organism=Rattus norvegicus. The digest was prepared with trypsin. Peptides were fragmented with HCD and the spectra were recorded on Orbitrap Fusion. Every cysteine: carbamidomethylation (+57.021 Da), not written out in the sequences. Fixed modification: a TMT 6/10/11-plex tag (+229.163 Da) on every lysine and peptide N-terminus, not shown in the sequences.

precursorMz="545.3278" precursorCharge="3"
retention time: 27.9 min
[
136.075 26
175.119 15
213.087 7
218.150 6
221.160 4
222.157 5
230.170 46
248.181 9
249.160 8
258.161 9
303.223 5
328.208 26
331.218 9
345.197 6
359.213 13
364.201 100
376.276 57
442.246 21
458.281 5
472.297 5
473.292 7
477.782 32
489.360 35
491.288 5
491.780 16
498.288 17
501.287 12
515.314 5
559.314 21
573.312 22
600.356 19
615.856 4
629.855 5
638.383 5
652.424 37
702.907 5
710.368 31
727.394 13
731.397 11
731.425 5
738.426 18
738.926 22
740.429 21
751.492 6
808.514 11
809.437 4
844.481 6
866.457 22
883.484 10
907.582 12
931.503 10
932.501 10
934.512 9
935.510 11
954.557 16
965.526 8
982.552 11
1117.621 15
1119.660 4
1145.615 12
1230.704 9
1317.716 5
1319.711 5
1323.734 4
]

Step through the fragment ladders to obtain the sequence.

Charge 3+ and m/z 545.3278 put the neutral mass of the precursor at 1632.962 Da.

From a start of water plus a proton (19.018), the y ions read from the C-terminal end:
y1 376.276: +357.258 = K(+229.16)
y2 489.360: +113.084 = L/I
y3 652.424: +163.064 = Y
y4 751.492: +99.068 = V
y5 808.514: +57.022 = G
y6 907.582: +99.068 = V
y8 1119.660: +212.078 = a gap that may be D + P (this step gives no order)
MH+ - last y ion: 514.31 = a gap that may be E + R, or V + W, after taking off the terminal +229.16 (this step gives no order)

Series: b; read from: N-terminus; start: a proton (1.007):
b1 359.213: +358.206 = E with the terminal +229.16
b2 515.314: +156.101 = R
b4 727.394: +212.080 = a gap that may be D + P (this step gives no order)
b 883.484: +156.090 = a gap that may be R, or G + V (this step gives no order)
b 982.552: +99.068 = V
b 1145.615: +163.063 = Y
Spacing between the final b ion and MH+ minus water: 470.34 = a gap that may be K(+229.16) + L/I (this step gives no order)

Combined: ER<gap 212.080>VGVYLK. These steps give only the mass of each gap. L = Leu or Ile.

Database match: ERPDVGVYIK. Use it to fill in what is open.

212.080: PD, 212.080 by calculation
Peptide mass: 1632.960 Da (calculated).

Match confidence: 99%
Fragment assignments:
136.075	Y immonium
213.087	int(PD)
230.170	whole tag
258.161	b2++
331.218	a1
359.213	b1
364.201	b4++
376.276	y1
442.246	b6++
489.360	y2
491.780	b7++
498.288	b2-NH3
515.314	b2
573.312	b8++
629.855	b9++
638.383	y9++
652.424	y3
710.368	b4-NH3
727.394	b4
751.492	y4
808.514	y5
809.437	b5-NH3
866.457	b6-NH3
883.484	b6
907.582	y6
954.557	a7
965.526	b7-NH3
982.552	b7
1117.621	a8
1119.660	y8
1145.615	b8